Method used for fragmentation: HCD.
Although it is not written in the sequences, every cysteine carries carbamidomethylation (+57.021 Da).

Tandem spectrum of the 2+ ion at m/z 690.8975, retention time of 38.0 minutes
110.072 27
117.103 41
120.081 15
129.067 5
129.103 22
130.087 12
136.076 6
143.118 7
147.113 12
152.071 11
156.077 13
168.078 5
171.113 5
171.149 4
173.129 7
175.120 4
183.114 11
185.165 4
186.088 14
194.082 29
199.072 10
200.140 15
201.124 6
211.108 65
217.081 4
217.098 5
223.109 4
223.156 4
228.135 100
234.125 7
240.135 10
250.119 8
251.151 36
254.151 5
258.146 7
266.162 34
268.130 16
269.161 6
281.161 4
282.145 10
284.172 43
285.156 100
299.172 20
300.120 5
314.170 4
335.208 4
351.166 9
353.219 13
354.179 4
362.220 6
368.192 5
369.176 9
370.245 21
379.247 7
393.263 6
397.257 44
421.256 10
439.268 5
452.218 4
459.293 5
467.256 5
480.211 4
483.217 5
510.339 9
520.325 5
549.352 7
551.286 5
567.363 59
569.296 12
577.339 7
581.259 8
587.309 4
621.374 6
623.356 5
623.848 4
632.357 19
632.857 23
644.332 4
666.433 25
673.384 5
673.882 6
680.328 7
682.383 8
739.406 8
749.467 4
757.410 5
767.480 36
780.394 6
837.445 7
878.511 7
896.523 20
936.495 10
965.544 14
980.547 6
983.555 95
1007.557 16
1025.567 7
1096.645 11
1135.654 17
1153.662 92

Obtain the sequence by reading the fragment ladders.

The precursor sits at m/z 690.8975 with charge 2+, so the neutral mass is 1379.780 Da.

We read the y series from the C-terminus, starting from water plus a proton (19.018):
y1 147.113: +128.095 = K
y2 284.172: +137.059 = H
y3 397.257: +113.085 = L/I
y4 510.339: +113.082 = L/I
y5 567.363: +57.024 = G
y6 666.433: +99.070 = V
y7 767.480: +101.047 = T
y8 896.523: +129.043 = E
y9 983.555: +87.032 = S
y10 1096.645: +113.090 = L/I
y11 1153.662: +57.017 = G
From the last y ion to the intact peptide (MH+): 227.13 = a gap that may be A + R, or L/I + N, or Q + V (this step gives no order)

b series | from N-terminus | start H+ (1.007):
b2 228.135: +227.128 = a gap that may be A + R, or L/I + N, or Q + V (this step gives no order)
b3 285.156: +57.021 = G

What the steps support is [gap 227.128]GLSETVGLLHK; they leave the rest open. I and L are not distinguished.

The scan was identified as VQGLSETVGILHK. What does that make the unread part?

227.128: VQ, 227.127 by calculation
Calculated mass 1379.777 Da; observed 1379.780 Da.

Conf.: very strong, 99%
Matched peaks:
110.072  Imm-H
129.103  y1-H2O
130.087  y1-NH3
143.118  internal GL-CO
147.113  y1
171.113  internal GL
173.129  internal LS-CO
183.114  internal LS-H2O
186.088  internal QG
199.072  internal SE-H2O
200.140  a2
201.124  internal LS
211.108  b2-NH3
217.081  internal SE
223.156  internal LH-CO
228.135  b2
240.135  internal GLS-H2O
251.151  internal LH
258.146  internal GLS
266.162  y2-H2O
268.130  b3-NH3
284.172  y2
285.156  b3
299.172  internal QGL
379.247  y3-H2O
397.257  y3
421.256  internal GILH
510.339  y4
567.363  y5
577.339  y11 2+
632.357  y12-H2O 2+
632.857  y12-NH3 2+
666.433  y6
682.383  precursor-NH3 2+
749.467  y7-H2O
767.480  y7
878.511  y8-H2O
896.523  y8
965.544  y9-H2O
983.555  y9
1096.645  y10
1135.654  y11-H2O
1153.662  y11